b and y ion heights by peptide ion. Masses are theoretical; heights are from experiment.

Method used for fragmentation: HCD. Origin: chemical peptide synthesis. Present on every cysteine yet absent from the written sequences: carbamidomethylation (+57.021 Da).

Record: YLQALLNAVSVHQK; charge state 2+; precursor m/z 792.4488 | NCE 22
1437.785=4% (b13)|1309.726=28% (b12)|1307.743=17% (y12)|1179.684=47% (y11)|1172.667=6% (b11)
1108.647=43% (y10)|995.563=98% (y9)|986.567=34% (b9)|887.499=26% (b8)|882.479=100% (y8)
816.461=15% (b7)|768.436=37% (y7)|719.396=6% (b13²⁺)|710.917=12% (y13²⁺)|702.419=45% (b6)
697.399=34% (y6)|654.375=85% (y12²⁺)|598.331=76% (y5)|590.346=7% (y11²⁺)|589.334=59% (b5)
511.299=18% (y4)|476.250=33% (b4)|412.230=55% (y3)|405.213=38% (b3)|277.155=7% (b2)
275.171=41% (y2)|147.113=6% (y1)

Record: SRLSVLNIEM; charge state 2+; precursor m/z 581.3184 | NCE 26
1012.579=54% (b9)|883.536=96% (b8)|770.452=100% (b7)|656.409=27% (b6)|619.312=2% (y5)
543.325=17% (b5)|506.793=14% (b9²⁺)|506.228=4% (y4)|444.257=3% (b4)|442.272=32% (b8²⁺)
392.185=7% (y3)|385.730=20% (b7²⁺)|357.224=2% (b3)|328.708=3% (b6²⁺)|279.101=25% (y2)
244.140=2% (b2)|150.058=31% (y1)

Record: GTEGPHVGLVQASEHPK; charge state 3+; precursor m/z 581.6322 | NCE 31
1362.665=1% (b14)|1164.637=2% (y11)|1075.553=5% (b11)|1065.569=12% (y10)|947.495=44% (b10)
895.463=6% (y8)|848.426=77% (b9)|796.395=48% (y7)|792.910=17% (y15²⁺)|750.365=4% (b15²⁺)
735.342=9% (b8)|728.389=19% (y14²⁺)|699.878=8% (y13²⁺)|678.321=11% (b7)|668.336=100% (y6)
651.352=5% (y12²⁺)|597.299=53% (y5)|579.252=4% (b6)|573.799=3% (b12²⁺)|538.280=6% (b11²⁺)
510.267=10% (y4)|474.251=9% (b10²⁺)|448.235=7% (y8²⁺)|424.717=6% (b9²⁺)|398.701=11% (y7²⁺)
381.224=14% (y3)|345.140=2% (b4)|334.672=8% (y6²⁺)|299.153=3% (y5²⁺)|288.119=2% (b3)
244.166=42% (y2)|159.076=16% (b2)|147.113=12% (y1)

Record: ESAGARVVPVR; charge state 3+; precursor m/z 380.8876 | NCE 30
569.377=6% (y5)|506.307=27% (y10²⁺)|470.309=8% (y4)|462.791=76% (y9²⁺)|427.272=100% (y8²⁺)
398.761=13% (y7²⁺)|371.240=76% (y3)|363.243=6% (y6²⁺)|274.187=5% (y2)|217.082=1% (b2)
186.124=8% (y3²⁺)|175.119=40% (y1)

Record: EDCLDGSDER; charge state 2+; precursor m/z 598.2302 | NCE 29
1066.411=2% (y9)|951.384=15% (y8)|791.353=36% (y7)|678.269=100% (y6)|633.218=1% (b5)
563.242=57% (y5)|533.709=1% (y9²⁺)|518.192=1% (b4)|506.221=6% (y4)|476.195=8% (y8²⁺)
419.188=5% (y3)|405.107=16% (b3)|304.162=30% (y2)|245.077=5% (b2)|175.119=5% (y1)

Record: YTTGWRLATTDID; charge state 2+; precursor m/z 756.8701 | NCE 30
1349.670=4% (y12)|1266.611=100% (b11)|1248.622=27% (y11)|1151.584=8% (b10)|1147.574=13% (y10)
1090.553=5% (y9)|1050.537=13% (b9)|949.489=25% (b8)|904.473=7% (y8)|878.452=8% (b7)
765.368=9% (b6)|748.372=5% (y7)|690.351=4% (b12²⁺)|633.809=22% (b11²⁺)|624.815=11% (y11²⁺)
265.118=33% (b2)|247.129=30% (y2)|134.045=3% (y1)

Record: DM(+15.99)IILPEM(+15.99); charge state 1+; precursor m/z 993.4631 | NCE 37
505.233=7% (y4)|489.238=5% (b4)|392.149=43% (y3)|376.154=55% (b3)|295.096=10% (y2)
263.070=100% (b2)|166.053=13% (y1)

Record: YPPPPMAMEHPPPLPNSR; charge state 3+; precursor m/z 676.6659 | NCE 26
1573.761=1% (y14)|1151.501=3% (b10)|1014.548=2% (y9)|932.964=1% (y17²⁺)|884.437=100% (y16²⁺)
877.489=12% (y8)|835.911=26% (y15²⁺)|826.902=1% (b15²⁺)|787.384=8% (y14²⁺)|780.436=5% (y7)
683.383=2% (y6)|576.254=1% (b10²⁺)|473.247=1% (y4)|439.248=20% (y8²⁺)|390.722=3% (y7²⁺)
358.176=2% (b3)|261.123=25% (b2)

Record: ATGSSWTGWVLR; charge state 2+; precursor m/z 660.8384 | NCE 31
1249.632=2% (y11)|1148.585=63% (y10)|1091.563=20% (y9)|1004.531=56% (y8)|917.499=66% (y7)
731.420=100% (y6)|630.372=65% (y5)|625.320=2% (y11²⁺)|590.257=1% (b6)|573.351=11% (y4)
459.253=2% (y7²⁺)|404.178=2% (b5)|387.271=18% (y3)|317.146=6% (b4)|288.203=14% (y2)
230.114=1% (b3)|175.119=13% (y1)|173.092=23% (b2)

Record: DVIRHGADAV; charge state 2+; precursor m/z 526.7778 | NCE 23
935.469=7% (b9)|864.432=7% (b8)|838.453=11% (y8)|749.405=8% (b7)|725.369=9% (y7)
678.368=3% (b6)|621.347=8% (b5)|569.268=6% (y6)|484.288=7% (b4)|469.264=12% (y9²⁺)
468.238=100% (b9²⁺)|432.720=75% (b8²⁺)|432.209=3% (y5)|419.730=11% (y8²⁺)|375.206=7% (b7²⁺)
339.688=1% (b6²⁺)|328.187=1% (b3)|304.150=3% (y3)|215.103=6% (b2)|189.123=6% (y2)
118.086=4% (y1)